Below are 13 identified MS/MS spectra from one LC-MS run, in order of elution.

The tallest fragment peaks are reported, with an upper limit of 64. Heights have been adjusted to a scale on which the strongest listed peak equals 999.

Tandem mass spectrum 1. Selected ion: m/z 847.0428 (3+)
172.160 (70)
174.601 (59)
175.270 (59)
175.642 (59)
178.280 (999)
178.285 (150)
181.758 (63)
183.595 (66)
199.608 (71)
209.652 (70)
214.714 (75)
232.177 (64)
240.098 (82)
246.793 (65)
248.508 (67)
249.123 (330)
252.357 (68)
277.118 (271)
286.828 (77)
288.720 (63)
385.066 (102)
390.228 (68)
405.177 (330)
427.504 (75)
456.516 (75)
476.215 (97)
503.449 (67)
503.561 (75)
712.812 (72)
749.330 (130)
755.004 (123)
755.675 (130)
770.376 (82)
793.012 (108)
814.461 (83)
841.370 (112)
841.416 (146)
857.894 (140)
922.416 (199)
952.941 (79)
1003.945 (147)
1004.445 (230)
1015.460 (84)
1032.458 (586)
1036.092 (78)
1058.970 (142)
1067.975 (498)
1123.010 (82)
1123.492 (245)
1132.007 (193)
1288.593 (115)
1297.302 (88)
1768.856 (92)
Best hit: FEQAGYETSTHATTC[+71.0371]AGDATHAAK - 90%
Species: Bacillus subtilis
Explained peaks: 1032.458 [y(20)^2]; 1067.975 [y(21)^2]; 405.177 [b(3)]; 249.123 [a(2)]; 277.118 [b(2)]; 1123.492 [y(22)-17^2]; 1004.445 [y(19)^2 isotope]; 922.416 [y(18)^2]; 1132.007 [y(22)^2]; 1003.945 [y(19)^2]; 841.416 [y(9)]; 1058.970 [y(21)-18^2]; 857.894 [y(17)^2]; 755.004 [y(22)^3]; 1288.593 [y(13)]; 841.370 [prec-17^3]; 476.215 [b(4)]; 1015.460 [y(10)]; 1123.010 [y(22)-18^2]; 770.376 [y(8)]

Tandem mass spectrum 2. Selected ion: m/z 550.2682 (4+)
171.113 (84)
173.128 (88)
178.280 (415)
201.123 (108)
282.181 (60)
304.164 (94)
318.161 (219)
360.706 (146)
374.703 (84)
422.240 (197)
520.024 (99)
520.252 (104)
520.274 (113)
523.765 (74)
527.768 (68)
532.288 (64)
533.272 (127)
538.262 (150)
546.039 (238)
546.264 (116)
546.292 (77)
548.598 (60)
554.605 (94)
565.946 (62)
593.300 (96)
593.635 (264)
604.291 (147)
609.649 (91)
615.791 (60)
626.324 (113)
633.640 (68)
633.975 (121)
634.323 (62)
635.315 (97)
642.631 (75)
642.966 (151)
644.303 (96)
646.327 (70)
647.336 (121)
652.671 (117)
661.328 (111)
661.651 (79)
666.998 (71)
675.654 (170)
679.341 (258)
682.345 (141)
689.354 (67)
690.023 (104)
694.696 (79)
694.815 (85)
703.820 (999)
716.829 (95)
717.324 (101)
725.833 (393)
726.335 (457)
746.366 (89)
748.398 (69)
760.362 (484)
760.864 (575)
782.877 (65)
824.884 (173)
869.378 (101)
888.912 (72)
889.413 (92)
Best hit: GEHTLPIYGHDADIEQFQK - 99%
Theoretical neutral mass: 2197.0440 Da
Matched intensity: 54%
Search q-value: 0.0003
Species: Bacillus subtilis
Order not shown by the fragments: G1-L5, H10-D13, F17-K19
Explained peaks: 703.820 [b(13)^2]; 760.864 [b(14)^2 isotope]; 760.362 [b(14)^2]; 726.335 [y(12)^2 isotope]; 725.833 [y(12)^2]; 679.341 [y(5)]; 318.161 [b(6)^2]; 422.240 [y(3)]; 824.884 [b(15)^2]; 538.262 [b(5)]; 533.272 [y(4)-17]; 661.328 [y(5)-18]; 520.252 [b(5)-18]; 717.324 [y(12)-17^2]; 635.315 [b(6)]; 644.303 [y(11)^2]; 716.829 [y(12)-18^2]; 889.413 [b(16)^2 isotope]; 694.815 [b(13)-18^2]; 374.703 [b(7)^2]; 888.912 [b(16)^2]; 748.398 [b(7)]; 532.288 [y(4)-18]; 615.791 [y(10)^2]

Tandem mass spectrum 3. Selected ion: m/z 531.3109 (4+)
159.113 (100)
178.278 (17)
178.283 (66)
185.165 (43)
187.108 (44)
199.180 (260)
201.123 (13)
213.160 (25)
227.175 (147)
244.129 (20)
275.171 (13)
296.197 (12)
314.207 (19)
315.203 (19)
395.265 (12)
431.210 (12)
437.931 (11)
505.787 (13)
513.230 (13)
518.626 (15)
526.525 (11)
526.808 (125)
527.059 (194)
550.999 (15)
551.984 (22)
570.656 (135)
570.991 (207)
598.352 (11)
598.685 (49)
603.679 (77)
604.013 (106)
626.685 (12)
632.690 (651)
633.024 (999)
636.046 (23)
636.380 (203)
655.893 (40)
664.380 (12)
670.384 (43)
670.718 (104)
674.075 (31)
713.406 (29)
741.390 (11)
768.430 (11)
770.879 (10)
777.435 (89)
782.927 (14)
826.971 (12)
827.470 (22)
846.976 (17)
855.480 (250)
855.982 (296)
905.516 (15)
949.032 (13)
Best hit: LLSVGVQDGIRKPEELIQK - 99%
Theoretical neutral mass: 2121.2158 Da
Matched intensity: 83%
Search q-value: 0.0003
Species: Bacillus subtilis
Order not shown by the fragments: G9-I17, Q18-K19
Explained peaks: 633.024 [y(17)^3 isotope]; 632.690 [y(17)^3]; 855.982 [y(15)^2 isotope]; 199.180 [a(2)]; 855.480 [y(15)^2]; 570.991 [y(15)^3 isotope]; 527.059 [prec-17^4]; 227.175 [b(2)]; 570.656 [y(15)^3]; 526.808 [prec-18^4]; 604.013 [y(16)^3 isotope]; 159.113 [int. SV-28]; 777.435 [y(13)^2]; 603.679 [y(16)^3]; 187.108 [int. SV]; 670.384 [y(18)^3]; 655.893 [y(11)^2]; 713.406 [y(12)^2]; 827.470 [y(14)^2 isotope]; 244.129 [int. SVG]; 314.207 [b(3)]; 518.626 [y(13)^3]; 275.171 [y(2)]; 201.123 [int. LS]; 826.971 [y(14)^2]; 395.265 [b(4)-18]; 296.197 [b(3)-18]; 768.430 [y(13)-18^2]

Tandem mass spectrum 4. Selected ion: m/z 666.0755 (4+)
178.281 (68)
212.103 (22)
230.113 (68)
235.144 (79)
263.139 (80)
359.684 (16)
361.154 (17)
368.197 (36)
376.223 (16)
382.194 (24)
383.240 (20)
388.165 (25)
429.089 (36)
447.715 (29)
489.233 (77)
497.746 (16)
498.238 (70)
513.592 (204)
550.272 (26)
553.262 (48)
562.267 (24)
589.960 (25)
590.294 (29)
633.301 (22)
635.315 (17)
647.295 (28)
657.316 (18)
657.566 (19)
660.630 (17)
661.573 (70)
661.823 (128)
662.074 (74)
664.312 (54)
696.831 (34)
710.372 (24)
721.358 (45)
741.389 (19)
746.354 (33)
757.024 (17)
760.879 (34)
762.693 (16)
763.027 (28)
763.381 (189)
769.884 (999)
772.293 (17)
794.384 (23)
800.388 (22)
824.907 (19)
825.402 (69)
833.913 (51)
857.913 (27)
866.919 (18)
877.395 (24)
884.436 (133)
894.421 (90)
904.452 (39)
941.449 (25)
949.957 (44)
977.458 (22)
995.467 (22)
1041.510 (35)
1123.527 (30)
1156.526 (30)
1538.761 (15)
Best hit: VYIC[+71.0371]NVMTQPGETLHYTAADHVK - 90%
Species: Bacillus subtilis
Explained peaks: 769.884 [y(14)^2]; 513.592 [y(14)^3]; 763.381 [b(6)]; 884.436 [y(16)^2]; 661.823 [prec-17^4]; 894.421 [b(7)]; 263.139 [b(2)]; 235.144 [a(2)]; 662.074 [prec-17^4 isotope]; 661.573 [prec-18^4]; 825.402 [y(15)-17^2]; 230.113 [int. TQ]; 664.312 [b(5)]; 833.913 [y(15)^2]; 721.358 [y(13)^2]; 949.957 [y(17)^2]; 904.452 [y(8)]; 1041.510 [y(9)]; 760.879 [y(14)-18^2]; 746.354 [b(6)-17]; 1123.527 [b(9)]; 590.294 [y(16)^3 isotope]; 763.027 [y(20)^3 isotope]; 550.272 [b(4)]; 589.960 [y(16)^3]; 388.165 [int. C[+71.0371]NV]; 941.449 [y(17)-17^2]; 877.395 [b(7)-17]; 212.103 [int. TQ-18]; 800.388 [y(21)^3]; 995.467 [b(8)]; 977.458 [b(8)-18]; 383.240 [y(3)]; 741.389 [y(7)]; 824.907 [y(15)-18^2]; 361.154 [int. MTQ]; 635.315 [int. PGETLH]; 376.223 [b(3)]; 762.693 [y(20)^3]; 1538.761 [y(14)]

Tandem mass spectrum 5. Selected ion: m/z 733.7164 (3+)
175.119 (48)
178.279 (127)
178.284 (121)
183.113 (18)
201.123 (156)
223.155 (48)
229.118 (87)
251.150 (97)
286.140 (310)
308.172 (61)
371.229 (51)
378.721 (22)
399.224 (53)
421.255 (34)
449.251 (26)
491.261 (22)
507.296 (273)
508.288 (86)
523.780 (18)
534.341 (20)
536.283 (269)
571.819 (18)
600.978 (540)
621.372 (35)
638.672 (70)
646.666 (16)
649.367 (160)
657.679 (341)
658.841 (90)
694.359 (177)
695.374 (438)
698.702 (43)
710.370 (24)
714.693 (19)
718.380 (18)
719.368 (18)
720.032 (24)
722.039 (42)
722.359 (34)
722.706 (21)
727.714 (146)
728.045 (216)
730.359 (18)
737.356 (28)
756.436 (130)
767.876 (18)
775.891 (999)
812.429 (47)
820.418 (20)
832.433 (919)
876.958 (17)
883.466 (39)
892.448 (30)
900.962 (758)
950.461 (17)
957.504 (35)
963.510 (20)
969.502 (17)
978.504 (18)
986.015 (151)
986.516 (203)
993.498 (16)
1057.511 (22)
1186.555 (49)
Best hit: DLGLHIYAC[+71.0371]ETRPVLQGSR - 90%
Species: Bacillus subtilis
Explained peaks: 775.891 [y(13)^2]; 832.433 [y(14)^2]; 900.962 [y(15)^2]; 695.374 [y(18)^3]; 657.679 [y(17)^3]; 286.140 [b(3)]; 507.296 [y(9)^2]; 536.283 [b(5)]; 728.045 [prec-17^3]; 986.516 [y(17)^2 isotope]; 694.359 [y(12)^2]; 649.367 [b(6)]; 201.123 [a(2)]; 986.015 [y(17)^2]; 727.714 [prec-18^3]; 756.436 [y(7)]; 251.150 [int. LH]; 658.841 [y(11)^2]; 229.118 [b(2)]; 508.288 [a(5)]; 638.672 [y(16)^3]; 308.172 [int. GLH]; 399.224 [b(4)]; 371.229 [a(4)]; 1186.555 [b(10)]; 175.119 [y(1)]; 223.155 [int. LH-28]; 812.429 [b(7)]; 883.466 [b(8)]; 621.372 [a(6)]; 957.504 [y(16)^2]; 722.359 [b(12)^2]; 421.255 [int. LGLH]; 892.448 [y(15)-17^2]; 378.721 [y(7)^2]; 1057.511 [b(9)]; 820.418 [b(14)^2]; 571.819 [y(10)^2]; 876.958 [b(15)^2]; 969.502 [b(17)^2]

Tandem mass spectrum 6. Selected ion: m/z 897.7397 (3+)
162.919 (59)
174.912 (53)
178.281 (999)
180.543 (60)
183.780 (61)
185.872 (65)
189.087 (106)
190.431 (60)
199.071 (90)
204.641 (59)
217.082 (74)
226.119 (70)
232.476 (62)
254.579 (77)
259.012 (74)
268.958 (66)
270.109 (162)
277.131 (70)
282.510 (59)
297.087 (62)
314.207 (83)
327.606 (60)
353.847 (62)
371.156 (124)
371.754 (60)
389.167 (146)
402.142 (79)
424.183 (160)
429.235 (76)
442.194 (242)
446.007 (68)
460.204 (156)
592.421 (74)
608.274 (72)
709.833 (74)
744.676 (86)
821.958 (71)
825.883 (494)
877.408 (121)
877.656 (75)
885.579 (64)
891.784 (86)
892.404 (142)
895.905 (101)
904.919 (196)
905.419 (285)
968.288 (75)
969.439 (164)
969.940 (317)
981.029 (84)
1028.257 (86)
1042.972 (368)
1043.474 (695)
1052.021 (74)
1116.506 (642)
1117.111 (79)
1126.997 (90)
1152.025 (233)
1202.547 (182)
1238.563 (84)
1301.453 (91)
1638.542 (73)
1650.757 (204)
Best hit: DTATAFFEGTPGYEEQMFGEHAKK - 90%
Theoretical neutral mass: 2690.1959 Da
Matched intensity: 56%
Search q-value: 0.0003
Species: Bacillus subtilis
Order not shown by the fragments: D1-T2, G9-T10, P11-K24
Explained peaks: 1043.474 [y(18)^2 isotope]; 1116.506 [y(19)^2]; 825.883 [y(14)^2]; 1042.972 [y(18)^2]; 969.940 [y(17)^2 isotope]; 905.419 [y(16)^2 isotope]; 442.194 [b(5)-18]; 1152.025 [y(20)^2]; 1650.757 [y(14)]; 904.919 [y(16)^2]; 1202.547 [y(21)^2]; 969.439 [y(17)^2]; 270.109 [b(3)-18]; 424.183 [int. FFE]; 460.204 [b(5)]; 389.167 [b(4)]; 371.156 [b(4)-18]; 189.087 [a(2)]; 895.905 [y(16)-18^2]; 199.071 [b(2)-18]; 217.082 [b(2)]

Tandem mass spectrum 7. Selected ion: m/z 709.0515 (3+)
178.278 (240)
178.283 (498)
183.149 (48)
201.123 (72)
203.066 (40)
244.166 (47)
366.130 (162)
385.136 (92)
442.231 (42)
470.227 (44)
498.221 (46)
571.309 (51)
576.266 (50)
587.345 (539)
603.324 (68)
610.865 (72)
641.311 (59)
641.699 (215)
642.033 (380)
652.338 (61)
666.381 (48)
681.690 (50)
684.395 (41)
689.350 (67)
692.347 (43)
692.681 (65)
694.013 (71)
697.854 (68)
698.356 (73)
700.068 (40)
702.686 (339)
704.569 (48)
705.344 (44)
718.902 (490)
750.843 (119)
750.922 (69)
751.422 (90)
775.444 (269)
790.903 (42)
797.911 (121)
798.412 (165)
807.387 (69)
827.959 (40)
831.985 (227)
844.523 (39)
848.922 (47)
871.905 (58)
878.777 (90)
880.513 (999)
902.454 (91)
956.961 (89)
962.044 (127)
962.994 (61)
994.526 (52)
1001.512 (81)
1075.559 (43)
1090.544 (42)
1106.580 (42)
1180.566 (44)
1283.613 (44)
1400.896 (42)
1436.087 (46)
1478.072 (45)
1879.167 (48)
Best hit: SDYPLLSEAGLHLLQAGGKR - 90%
Theoretical neutral mass: 2124.1328 Da
Matched intensity: 48%
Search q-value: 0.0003
Species: Bacillus subtilis
Order not shown by the fragments: S1-D2, S7-E8, A9-R20
Explained peaks: 880.513 [y(17)^2]; 587.345 [y(17)^3]; 718.902 [y(14)^2]; 642.033 [y(18)^3 isotope]; 775.444 [y(15)^2]; 831.985 [y(16)^2]; 641.699 [y(18)^3]; 366.130 [b(3)]; 962.044 [y(18)^2]; 610.865 [y(12)^2]; 689.350 [b(6)]; 576.266 [b(5)]; 666.381 [y(13)-18^2]; 203.066 [b(2)]

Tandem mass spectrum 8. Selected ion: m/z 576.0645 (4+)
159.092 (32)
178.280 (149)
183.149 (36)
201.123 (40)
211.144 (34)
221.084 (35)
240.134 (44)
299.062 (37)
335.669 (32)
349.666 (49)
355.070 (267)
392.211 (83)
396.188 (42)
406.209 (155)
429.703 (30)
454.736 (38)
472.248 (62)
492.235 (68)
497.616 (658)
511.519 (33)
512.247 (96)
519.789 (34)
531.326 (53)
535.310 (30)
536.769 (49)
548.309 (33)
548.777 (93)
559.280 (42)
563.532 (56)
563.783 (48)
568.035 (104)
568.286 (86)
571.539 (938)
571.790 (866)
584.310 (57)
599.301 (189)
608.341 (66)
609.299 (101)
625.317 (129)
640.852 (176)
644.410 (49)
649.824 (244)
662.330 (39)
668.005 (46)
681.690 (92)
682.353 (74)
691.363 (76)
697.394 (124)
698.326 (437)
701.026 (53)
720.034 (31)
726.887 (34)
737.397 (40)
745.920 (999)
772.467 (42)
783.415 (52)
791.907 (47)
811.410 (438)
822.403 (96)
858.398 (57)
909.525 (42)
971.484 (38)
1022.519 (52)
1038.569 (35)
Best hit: RPEEWLPLLEEHQISVVAR - 99%
Theoretical neutral mass: 2300.2277 Da
Matched intensity: 44%
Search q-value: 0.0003
Species: Bacillus subtilis
Order not shown by the fragments: R1-E4, S15-R19
Explained peaks: 745.920 [y(13)^2]; 497.616 [y(13)^3]; 811.410 [b(6)]; 698.326 [b(5)]; 640.852 [y(11)^2]; 406.209 [b(6)^2]; 697.394 [y(12)^2]; 512.247 [b(4)]; 584.310 [y(10)^2]; 531.326 [y(5)]; 783.415 [a(6)]; 644.410 [y(6)]; 349.666 [b(5)^2]; 772.467 [y(7)]; 909.525 [y(8)]; 201.123 [int. IS]; 454.736 [b(7)^2]; 183.149 [int. LP-28]; 1038.569 [y(9)]; 211.144 [int. LP]; 519.789 [y(9)^2]; 159.092 [immonium W]; 535.310 [y(14)^3]

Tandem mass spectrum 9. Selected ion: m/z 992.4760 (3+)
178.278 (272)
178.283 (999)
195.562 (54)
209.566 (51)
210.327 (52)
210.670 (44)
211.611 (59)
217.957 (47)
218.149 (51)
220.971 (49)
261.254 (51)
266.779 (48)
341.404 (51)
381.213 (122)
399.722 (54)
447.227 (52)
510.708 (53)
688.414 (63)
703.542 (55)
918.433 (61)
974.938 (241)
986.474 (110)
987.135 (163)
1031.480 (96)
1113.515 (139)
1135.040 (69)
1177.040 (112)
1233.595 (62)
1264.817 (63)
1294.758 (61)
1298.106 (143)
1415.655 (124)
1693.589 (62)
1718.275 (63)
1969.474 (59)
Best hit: RPEDTDMVIFRENTEDIYAGIEYAK - 90%
Theoretical neutral mass: 2974.4019 Da
Matched intensity: 23%
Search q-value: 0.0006
Species: Bacillus subtilis
Order not shown by the fragments: R1-D16, Y18-G20, I21-E22, A24-K25
Explained peaks: 974.938 [b(16)^2]; 1298.106 [b(22)^2]; 381.213 [y(3)]; 1177.040 [b(20)^2]; 986.474 [prec-18^3]; 1031.480 [b(17)^2]; 218.149 [y(2)]

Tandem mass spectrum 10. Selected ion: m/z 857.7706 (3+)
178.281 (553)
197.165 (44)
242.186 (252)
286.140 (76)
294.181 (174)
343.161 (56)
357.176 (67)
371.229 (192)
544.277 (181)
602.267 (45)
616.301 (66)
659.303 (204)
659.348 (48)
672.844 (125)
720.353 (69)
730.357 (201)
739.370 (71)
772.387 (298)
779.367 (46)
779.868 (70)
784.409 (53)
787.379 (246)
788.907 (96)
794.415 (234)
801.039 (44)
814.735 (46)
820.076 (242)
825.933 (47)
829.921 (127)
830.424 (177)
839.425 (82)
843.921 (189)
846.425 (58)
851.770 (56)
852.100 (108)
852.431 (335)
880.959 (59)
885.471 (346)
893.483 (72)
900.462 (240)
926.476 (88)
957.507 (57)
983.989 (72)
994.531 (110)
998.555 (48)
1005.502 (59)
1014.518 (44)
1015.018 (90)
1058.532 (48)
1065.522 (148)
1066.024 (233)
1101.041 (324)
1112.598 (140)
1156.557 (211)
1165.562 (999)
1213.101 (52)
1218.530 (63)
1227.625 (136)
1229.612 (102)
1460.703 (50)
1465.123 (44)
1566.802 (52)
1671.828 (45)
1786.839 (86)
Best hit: IKEAYDREPELDNLLLDSYFK - 99%
Theoretical neutral mass: 2570.2904 Da
Matched intensity: 68%
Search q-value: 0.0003
Species: Bacillus subtilis
Order not shown by the fragments: R7-E8, P9-E10, S18-Y19
Explained peaks: 1165.562 [y(19)^2]; 885.471 [y(7)]; 1101.041 [y(18)^2]; 772.387 [y(6)]; 242.186 [b(2)]; 787.379 [b(13)^2]; 820.076 [y(20)^3]; 900.462 [b(15)^2]; 1066.024 [y(17)^2 isotope]; 1156.557 [y(19)-18^2]; 659.303 [y(5)]; 730.357 [b(12)^2]; 371.229 [b(3)]; 843.921 [b(14)^2]; 544.277 [y(4)]; 294.181 [y(2)]; 1065.522 [y(17)^2]; 1112.598 [y(9)]; 1227.625 [y(10)]; 672.844 [b(11)^2]; 852.100 [prec-17^3]; 1229.612 [y(20)^2]; 1015.018 [b(17)^2 isotope]; 926.476 [y(15)^2]; 839.425 [y(14)-18^2]; 983.989 [y(16)^2]; 720.353 [b(6)]; 616.301 [b(10)^2]; 1005.502 [b(8)]; 851.770 [prec-18^3]; 343.161 [int. LDN]; 1566.802 [y(13)]; 1213.101 [b(20)^2]; 998.555 [y(8)]; 1014.518 [b(17)^2]

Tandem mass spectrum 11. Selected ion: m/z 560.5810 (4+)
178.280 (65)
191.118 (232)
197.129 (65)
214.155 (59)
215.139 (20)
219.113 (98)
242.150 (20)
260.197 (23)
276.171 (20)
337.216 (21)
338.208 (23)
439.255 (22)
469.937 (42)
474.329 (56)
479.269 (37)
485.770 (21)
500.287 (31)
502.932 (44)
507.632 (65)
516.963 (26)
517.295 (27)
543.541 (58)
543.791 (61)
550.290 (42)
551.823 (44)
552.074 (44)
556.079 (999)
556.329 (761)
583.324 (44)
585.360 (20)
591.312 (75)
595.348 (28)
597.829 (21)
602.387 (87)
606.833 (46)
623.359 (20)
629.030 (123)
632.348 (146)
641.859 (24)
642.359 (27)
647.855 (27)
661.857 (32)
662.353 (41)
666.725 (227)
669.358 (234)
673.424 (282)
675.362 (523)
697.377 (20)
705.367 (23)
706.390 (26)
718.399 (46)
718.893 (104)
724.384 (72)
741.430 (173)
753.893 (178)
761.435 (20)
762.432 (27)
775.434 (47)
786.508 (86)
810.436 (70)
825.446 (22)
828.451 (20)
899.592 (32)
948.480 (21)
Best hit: QILTENRDKLELIAQTLLK - 99%
Theoretical neutral mass: 2238.2947 Da
Matched intensity: 54%
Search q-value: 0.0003
Species: Bacillus subtilis
Order not shown by the fragments: Q1-I2, E5-E11, T16-L17, L18-K19
Explained peaks: 556.079 [prec-18^4]; 556.329 [prec-17^4]; 673.424 [y(6)]; 666.725 [y(17)^3]; 629.030 [y(16)^3]; 718.893 [b(12)-17^2]; 602.387 [y(5)]; 786.508 [y(7)]; 197.129 [int. LT-18]; 214.155 [a(2)]; 474.329 [y(4)]; 775.434 [b(13)-17^2]; 718.399 [b(12)-18^2]; 662.353 [b(11)-17^2]; 661.857 [b(11)-18^2]; 899.592 [y(8)]; 595.348 [y(15)^3]; 338.208 [b(3)-17]; 260.197 [y(2)]; 439.255 [b(4)-17]; 337.216 [y(6)^2]; 597.829 [b(10)-17^2]; 242.150 [b(2)]; 585.360 [y(5)-17]; 215.139 [int. LT]

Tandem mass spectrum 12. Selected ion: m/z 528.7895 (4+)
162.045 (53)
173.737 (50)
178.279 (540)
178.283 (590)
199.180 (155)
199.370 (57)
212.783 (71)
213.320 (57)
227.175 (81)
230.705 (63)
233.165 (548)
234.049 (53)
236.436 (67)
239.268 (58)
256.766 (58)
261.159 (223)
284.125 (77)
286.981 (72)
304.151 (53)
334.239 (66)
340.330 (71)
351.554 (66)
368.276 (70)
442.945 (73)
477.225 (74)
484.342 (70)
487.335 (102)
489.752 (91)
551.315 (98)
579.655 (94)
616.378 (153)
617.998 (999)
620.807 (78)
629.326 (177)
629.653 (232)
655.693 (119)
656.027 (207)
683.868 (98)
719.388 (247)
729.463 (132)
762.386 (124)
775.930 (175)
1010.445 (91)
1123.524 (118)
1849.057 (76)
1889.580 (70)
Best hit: FLDSVIAHEEEIIEAIRK - 99%
Theoretical neutral mass: 2111.1263 Da
Matched intensity: 48%
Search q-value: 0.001
Species: Bacillus subtilis
Order not shown by the fragments: S4-V5, H8-I12, A15-K18
Explained peaks: 617.998 [y(16)^3]; 233.165 [a(2)]; 719.388 [y(12)^2]; 261.159 [b(2)]; 656.027 [y(17)^3 isotope]; 775.930 [y(13)^2]; 199.180 [int. II-28]; 616.378 [y(5)]; 729.463 [y(6)]; 655.693 [y(17)^3]; 487.335 [y(4)]; 683.868 [y(11)^2]; 579.655 [y(15)^3]; 227.175 [int. II]

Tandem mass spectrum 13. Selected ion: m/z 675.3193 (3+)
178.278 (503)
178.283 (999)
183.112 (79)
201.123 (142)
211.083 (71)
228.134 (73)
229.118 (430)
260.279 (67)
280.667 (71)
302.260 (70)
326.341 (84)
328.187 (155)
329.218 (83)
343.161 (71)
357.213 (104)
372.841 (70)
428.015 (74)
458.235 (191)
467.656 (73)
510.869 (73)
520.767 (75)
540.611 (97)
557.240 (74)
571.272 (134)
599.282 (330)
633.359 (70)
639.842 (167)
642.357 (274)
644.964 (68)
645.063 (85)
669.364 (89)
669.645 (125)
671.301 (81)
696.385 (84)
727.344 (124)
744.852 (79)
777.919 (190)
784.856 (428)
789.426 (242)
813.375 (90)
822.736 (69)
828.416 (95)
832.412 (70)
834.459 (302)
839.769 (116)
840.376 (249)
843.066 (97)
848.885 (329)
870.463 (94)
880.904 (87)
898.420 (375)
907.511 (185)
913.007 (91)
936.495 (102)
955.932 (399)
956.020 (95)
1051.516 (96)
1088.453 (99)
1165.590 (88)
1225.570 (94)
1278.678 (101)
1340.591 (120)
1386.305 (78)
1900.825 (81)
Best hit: IDVQDLDC[+71.0371]DFFALSSHK - 90%
Species: Bacillus subtilis
Explained peaks: 229.118 [b(2)]; 784.856 [y(13)^2]; 955.932 [y(16)^2]; 898.420 [y(15)^2]; 599.282 [y(15)^3]; 848.885 [y(14)^2]; 642.357 [y(6)]; 840.376 [y(14)-17^2]; 789.426 [y(7)]; 458.235 [y(4)]; 328.187 [b(3)]; 201.123 [a(2)]; 571.272 [b(5)]; 669.645 [prec-17^3]; 727.344 [y(12)^2]; 1340.591 [y(11)]; 936.495 [y(8)]; 1088.453 [b(9)]; 1051.516 [y(9)]; 1225.570 [y(10)]; 228.134 [int. VQ]; 343.161 [int. DVQ]

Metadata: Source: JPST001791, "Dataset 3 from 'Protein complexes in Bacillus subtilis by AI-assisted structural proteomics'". Taxonomy: Bacillus subtilis subsp. subtilis str. 168. In-cell crosslinking mass spectrometry with the cleavable crosslinker DSSO was used to map protein-protein interactions in Bacillus subtilis. For this dataset the soluble proteome of crosslinked cells was separated by protein size exclusion chromatography into pools, each digested, with crosslinked peptides enriched and fractionated by cation exchange and peptide size exclusion chromatography before LC-MS; results were used to validate AlphaFold-Multimer models. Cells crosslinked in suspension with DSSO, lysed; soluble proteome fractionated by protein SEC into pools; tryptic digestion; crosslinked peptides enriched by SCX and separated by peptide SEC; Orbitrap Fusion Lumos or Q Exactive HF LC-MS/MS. The sample: strain: 168; material: cells, soluble proteome; treatment: in-cell crosslinking with DSSO; extract: crosslinked peptides enriched by cation exchange and size exclusion chromatography. Proteolysis: trypsin. The spectra were recorded on Orbitrap Fusion Lumos.